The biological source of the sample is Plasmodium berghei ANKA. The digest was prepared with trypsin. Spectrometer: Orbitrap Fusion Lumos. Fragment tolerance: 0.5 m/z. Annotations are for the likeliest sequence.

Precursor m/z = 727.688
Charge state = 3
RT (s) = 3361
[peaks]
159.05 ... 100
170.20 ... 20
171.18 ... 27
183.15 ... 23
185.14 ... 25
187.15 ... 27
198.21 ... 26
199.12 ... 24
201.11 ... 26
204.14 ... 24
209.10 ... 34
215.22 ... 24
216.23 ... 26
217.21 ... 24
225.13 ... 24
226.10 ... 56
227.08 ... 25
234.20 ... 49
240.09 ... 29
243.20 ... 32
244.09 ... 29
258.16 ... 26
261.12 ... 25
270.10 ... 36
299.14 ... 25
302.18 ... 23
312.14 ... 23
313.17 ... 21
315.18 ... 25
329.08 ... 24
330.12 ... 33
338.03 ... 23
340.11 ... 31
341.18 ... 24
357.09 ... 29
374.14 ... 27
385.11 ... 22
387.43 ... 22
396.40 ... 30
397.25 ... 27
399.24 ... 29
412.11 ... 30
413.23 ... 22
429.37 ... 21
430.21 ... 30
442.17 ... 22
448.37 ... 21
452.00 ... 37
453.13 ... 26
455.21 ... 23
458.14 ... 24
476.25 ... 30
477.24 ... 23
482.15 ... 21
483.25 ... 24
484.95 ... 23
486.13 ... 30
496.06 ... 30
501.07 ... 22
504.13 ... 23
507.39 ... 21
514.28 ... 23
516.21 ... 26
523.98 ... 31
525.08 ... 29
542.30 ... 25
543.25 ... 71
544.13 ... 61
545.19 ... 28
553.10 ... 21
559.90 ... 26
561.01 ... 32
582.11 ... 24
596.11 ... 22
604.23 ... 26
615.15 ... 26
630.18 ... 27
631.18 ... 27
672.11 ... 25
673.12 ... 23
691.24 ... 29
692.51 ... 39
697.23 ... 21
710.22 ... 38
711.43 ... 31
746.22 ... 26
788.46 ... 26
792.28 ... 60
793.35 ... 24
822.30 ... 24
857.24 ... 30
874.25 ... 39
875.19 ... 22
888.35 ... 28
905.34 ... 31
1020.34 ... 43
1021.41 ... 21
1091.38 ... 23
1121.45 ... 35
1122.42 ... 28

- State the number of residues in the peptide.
  A total of 18 residues.

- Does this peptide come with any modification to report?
  No, none to report.

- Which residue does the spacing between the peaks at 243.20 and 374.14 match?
  For a gap of 130.94, the match is methionine (M), with residue mass 131.04.

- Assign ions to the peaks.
  immonium W: 159.05
y7: 792.28
y2: 234.20
y9: 1020.34
b7: 874.25
y10: 1121.45
b2: 243.20
y10++: 561.01
y8: 905.34
y4: 476.25
b7-NH3: 857.24
y6: 691.24
y10 isotope: 1122.42
b3: 374.14
b6: 746.22
y5: 604.23
y7 isotope: 793.35
y4-H2O: 458.14
b7 isotope: 875.19
y9 isotope: 1021.41

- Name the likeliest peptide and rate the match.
  NKMEQDQWTDITSKLESK (confidence 99%)

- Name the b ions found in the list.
  b2, b3, b6 and b7.

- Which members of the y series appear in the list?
  y2, y4, y5, y6, y7, y8, y9 and y10.